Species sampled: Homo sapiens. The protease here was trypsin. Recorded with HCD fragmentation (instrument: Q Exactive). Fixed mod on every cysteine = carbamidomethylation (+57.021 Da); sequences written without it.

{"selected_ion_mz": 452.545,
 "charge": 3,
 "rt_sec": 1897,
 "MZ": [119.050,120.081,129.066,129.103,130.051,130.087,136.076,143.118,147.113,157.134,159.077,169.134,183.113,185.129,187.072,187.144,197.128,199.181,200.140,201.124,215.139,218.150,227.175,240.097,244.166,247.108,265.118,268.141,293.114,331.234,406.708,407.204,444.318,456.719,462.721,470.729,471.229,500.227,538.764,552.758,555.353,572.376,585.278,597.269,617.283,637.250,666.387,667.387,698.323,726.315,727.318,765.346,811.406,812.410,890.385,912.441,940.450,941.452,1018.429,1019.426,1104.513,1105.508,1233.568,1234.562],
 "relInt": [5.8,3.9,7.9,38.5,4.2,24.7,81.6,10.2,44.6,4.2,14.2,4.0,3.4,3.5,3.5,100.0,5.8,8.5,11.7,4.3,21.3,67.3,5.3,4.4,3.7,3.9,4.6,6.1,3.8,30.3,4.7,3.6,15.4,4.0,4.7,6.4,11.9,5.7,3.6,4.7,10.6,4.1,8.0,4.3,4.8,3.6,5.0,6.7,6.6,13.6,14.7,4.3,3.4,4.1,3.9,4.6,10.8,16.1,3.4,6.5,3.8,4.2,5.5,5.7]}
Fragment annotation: 147.113 -> y1 | 244.166 -> y2 | 637.250 -> y5 | 765.346 -> y6 | 500.227 -> y8(2+) | 585.278 -> y10(2+) | 187.072 -> b2 | 129.103 -> y1-18 | 130.087 -> y1-17 | 159.077 -> a2 | 120.081 -> immonium F
Peptide matches:
* DAGLSFKDDM[Dioxidation]PK, probability 0.90
Modifications: dioxidation on M10 | Chemical formula: C57H90N14O22S | Calculated mass: 1354.6075 Da | Matched intensity: 20% | Bond coverage: 6 of 11 | Protein match: Pre-mRNA-splicing factor RBM22 (RBM22, Q9NW64) | Neutral mass: 1354.613 Da | Order not shown by the fragments: D1-A2, G3-L4, S5-F6, D8-M10